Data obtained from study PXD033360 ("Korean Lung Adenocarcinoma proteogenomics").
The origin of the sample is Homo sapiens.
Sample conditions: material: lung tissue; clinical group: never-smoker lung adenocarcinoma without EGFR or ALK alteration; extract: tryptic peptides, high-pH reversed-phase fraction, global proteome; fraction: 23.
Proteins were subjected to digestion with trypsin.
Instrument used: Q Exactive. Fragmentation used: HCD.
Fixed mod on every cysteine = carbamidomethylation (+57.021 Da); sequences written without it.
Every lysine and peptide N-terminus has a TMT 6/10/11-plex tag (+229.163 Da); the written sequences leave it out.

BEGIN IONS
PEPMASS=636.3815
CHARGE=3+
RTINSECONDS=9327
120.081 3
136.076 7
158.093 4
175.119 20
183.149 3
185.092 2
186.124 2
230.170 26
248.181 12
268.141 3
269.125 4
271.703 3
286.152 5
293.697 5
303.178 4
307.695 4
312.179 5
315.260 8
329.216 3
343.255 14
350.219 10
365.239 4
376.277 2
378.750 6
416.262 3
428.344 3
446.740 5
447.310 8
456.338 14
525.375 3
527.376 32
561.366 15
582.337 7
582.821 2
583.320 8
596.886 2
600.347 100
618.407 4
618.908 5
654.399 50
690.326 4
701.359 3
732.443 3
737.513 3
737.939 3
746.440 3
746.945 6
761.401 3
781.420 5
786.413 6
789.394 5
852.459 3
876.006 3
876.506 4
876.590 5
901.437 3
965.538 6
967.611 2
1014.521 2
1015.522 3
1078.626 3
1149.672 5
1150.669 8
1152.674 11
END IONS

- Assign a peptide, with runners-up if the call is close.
  LLAPLRLDADPSLQR (99%)

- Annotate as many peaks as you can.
  158.093 y1-NH3; 175.119 y1; 185.092 PS internal; 230.170 tag ion; 286.152 y2-NH3; 303.178 y2; 315.260 a1; 343.255 b1; 416.262 y3; 428.344 a2; 447.310 b6^2+; 456.338 b2; 527.376 b3; 561.366 b8^2+; 582.337 y5-H2O; 583.320 y5-NH3; 596.886 b9^2+; 600.347 y5; 654.399 b10^2+; 737.513 b5; 746.440 b12^2+; 746.945 b12^2+ isotope; 786.413 y7; 876.590 b6-NH3; 901.437 y8; 1014.521 y9

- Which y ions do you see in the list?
  y1, y2, y3, y5, y7, y8 and y9.

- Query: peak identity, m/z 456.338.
  The peak at m/z 456.338 is assigned to b2, which represents the first 2 residues (LL), charge 1+.